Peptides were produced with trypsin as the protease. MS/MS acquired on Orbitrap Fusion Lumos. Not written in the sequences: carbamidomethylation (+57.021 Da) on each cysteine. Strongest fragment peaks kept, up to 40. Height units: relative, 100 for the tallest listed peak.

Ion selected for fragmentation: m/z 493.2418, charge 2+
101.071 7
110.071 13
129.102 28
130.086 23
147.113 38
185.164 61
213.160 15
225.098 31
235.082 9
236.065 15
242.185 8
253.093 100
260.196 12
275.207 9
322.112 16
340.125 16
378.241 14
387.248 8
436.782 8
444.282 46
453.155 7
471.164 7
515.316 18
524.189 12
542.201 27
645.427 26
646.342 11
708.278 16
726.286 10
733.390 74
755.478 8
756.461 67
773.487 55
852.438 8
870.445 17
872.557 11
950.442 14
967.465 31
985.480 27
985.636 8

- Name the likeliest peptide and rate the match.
  1) DHSMAPSLK	high

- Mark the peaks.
  110.071,Imm-H
129.102,y1-H2O
130.086,y1-NH3
147.113,y1
225.098,a2
235.082,b2-H2O
242.185,y2-H2O
253.093,b2
260.196,y2
322.112,b3-H2O
340.125,b3
444.282,y4
453.155,b4-H2O
471.164,b4
515.316,y5
524.189,b5-H2O
542.201,b5
708.278,b7-H2O
726.286,b7
733.390,y7
852.438,y8-H2O
870.445,y8
985.480,p

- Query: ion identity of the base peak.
  Assignment for m/z 253.093: b2, i.e. the first 2 residues (DH), charge 1+.

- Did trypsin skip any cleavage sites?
  It has none.

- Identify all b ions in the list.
  b2, b3, b4, b5 and b7.

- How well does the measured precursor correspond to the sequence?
  The mass error is -0.8 ppm, as the calculated m/z is 493.2422.